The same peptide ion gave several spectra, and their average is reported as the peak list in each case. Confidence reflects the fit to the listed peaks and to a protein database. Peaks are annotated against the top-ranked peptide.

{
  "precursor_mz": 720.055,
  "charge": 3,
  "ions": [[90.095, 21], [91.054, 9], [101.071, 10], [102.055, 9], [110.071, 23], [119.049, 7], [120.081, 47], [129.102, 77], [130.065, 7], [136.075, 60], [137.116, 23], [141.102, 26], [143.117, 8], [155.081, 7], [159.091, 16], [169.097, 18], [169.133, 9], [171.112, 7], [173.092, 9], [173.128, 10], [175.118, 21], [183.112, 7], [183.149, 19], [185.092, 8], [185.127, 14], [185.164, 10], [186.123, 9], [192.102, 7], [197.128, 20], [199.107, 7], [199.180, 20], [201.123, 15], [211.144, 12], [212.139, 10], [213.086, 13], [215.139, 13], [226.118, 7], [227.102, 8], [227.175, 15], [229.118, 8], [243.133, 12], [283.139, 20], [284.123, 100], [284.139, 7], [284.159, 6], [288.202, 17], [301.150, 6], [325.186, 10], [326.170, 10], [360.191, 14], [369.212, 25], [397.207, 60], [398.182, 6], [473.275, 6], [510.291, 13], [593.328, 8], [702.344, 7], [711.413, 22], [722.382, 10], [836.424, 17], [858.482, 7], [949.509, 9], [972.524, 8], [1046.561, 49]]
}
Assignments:
175.12: y1
288.20: y2
722.38: y6
836.42: y7
949.51: y8
1046.56: y9
102.06: immonium E
120.08: immonium F
Candidates, best first:
* [+42.0106]-AGDIITSLNGKPLNSFAELR | tentative
* AGDIITSLNGK[+42.0106]PLNSFAELR | doubtful
The site of the modification is ambiguous.

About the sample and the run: The sample comes from Escherichia coli. Frag. method: HCD.